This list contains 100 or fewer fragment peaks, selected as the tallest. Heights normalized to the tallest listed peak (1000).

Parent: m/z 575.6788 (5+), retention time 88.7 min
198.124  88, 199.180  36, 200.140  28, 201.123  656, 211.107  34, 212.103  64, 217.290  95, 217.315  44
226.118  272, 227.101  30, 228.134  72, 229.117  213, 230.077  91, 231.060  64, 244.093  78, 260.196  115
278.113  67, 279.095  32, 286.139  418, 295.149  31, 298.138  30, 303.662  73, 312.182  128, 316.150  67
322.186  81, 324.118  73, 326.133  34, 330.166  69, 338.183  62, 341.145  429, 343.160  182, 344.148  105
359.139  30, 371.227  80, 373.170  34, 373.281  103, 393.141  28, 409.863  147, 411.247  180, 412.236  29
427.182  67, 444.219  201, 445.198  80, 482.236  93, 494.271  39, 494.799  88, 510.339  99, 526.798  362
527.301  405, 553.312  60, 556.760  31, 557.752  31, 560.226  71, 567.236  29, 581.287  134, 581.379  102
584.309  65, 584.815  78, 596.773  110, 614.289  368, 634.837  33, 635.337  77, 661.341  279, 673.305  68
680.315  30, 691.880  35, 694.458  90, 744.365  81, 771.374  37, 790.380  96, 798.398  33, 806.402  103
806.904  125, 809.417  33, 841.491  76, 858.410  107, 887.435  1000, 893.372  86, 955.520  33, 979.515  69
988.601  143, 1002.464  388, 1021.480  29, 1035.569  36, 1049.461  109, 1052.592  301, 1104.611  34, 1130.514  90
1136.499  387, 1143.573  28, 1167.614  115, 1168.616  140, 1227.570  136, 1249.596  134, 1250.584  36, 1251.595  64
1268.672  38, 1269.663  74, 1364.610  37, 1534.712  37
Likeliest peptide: GLDISGVTHVYNYDIPQDPESYVHR - 90%
Elemental formula: C128H188N34O42
Theoretical neutral mass: 2873.3620 Da
Backbone bonds with an ion: 11 of 24
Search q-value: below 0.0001
Source protein: DEAD-box ATP-dependent RNA helicase CshA (cshA, A0AAX1K0W5)
Species: Streptococcus mutans
Order taken from the database: G1-D3, I4-V10, Y11-D14, S21-Y22, H24-R25
Fragment annotation:
b3	286.139
y2-NH3	295.149
internal DIS-H2O	298.138
y2	312.182
internal DIS	316.150
internal VTH	338.183
internal PQD	341.145
internal DISG	373.170
internal NYD	393.141
y10^3	409.863
y3	411.247
y7^2	444.219
y9-H2O^2	556.760
internal PQDPE	567.236
y10^2	614.289
y5	661.341
y6	790.380
y7	887.435
b10	979.515
y8	1002.464
y9	1130.514
y10	1227.570
b14	1534.712
Likely co-fragmented peptide: INDLTDPNM(+15.99)LAHLLK, 3+, precursor 575.31. Ions: b2 228.134, y2 260.196, b3 343.160, y3 373.281, y4 510.339, y5 581.379, y6 694.458, y7 841.491, y9 1052.592, y10 1167.614, y11 1268.672

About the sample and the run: The sample was prepared from Streptococcus mutans serotype C. Sample details: material: cytoplasmic membrane; medium: Terleckyj defined medium; genotype: wild type. The sample was digested using trypsin. The spectra were recorded on Q Exactive HF.